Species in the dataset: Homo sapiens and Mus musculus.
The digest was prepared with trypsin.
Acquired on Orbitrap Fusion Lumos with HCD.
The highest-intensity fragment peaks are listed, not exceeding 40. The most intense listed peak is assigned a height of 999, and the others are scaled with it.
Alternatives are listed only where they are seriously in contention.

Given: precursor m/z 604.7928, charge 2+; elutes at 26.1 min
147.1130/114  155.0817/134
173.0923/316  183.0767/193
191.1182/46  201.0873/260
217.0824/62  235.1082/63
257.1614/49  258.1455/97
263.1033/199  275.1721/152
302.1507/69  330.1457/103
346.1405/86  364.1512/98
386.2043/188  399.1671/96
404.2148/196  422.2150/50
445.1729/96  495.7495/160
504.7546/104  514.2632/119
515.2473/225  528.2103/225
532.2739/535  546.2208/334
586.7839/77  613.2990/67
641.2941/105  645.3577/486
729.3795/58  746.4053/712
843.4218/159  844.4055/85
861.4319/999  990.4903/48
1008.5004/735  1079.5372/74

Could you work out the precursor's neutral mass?
From (m/z − 1.00728) × 2 we get 1207.571 Da.

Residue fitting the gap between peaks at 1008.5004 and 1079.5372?
Observed difference: 71.0368. Matching residue: alanine (A). Residue mass: 71.0371.

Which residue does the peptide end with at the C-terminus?
That is lysine (K).

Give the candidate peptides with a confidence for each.
EAFDTIQEQK
How sure: 99%

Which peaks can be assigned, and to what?
y1 = 147.1130, a2 = 173.0923, b2-H2O = 183.0767, b2 = 201.0873, int(DT) = 217.0824, int(FD-CO) = 235.1082, y2-H2O = 257.1614, y2-NH3 = 258.1455, int(FD) = 263.1033, y2 = 275.1721, b3-H2O = 330.1457, int(FDT-H2O) = 346.1405, int(FDT) = 364.1512, y3-H2O = 386.2043, y3 = 404.2148, y7-H2O 2+ = 422.2150, b4-H2O = 445.1729, y8-H2O 2+ = 495.7495, y8 2+ = 504.7546, y4-H2O = 514.2632, y4-NH3 = 515.2473, y4 = 532.2739, b5-H2O = 546.2208, y5 = 645.3577, y6-NH3 = 729.3795, y6 = 746.4053, y7-H2O = 843.4218, y7-NH3 = 844.4055, y7 = 861.4319, y8-H2O = 990.4903, y8 = 1008.5004, y9 = 1079.5372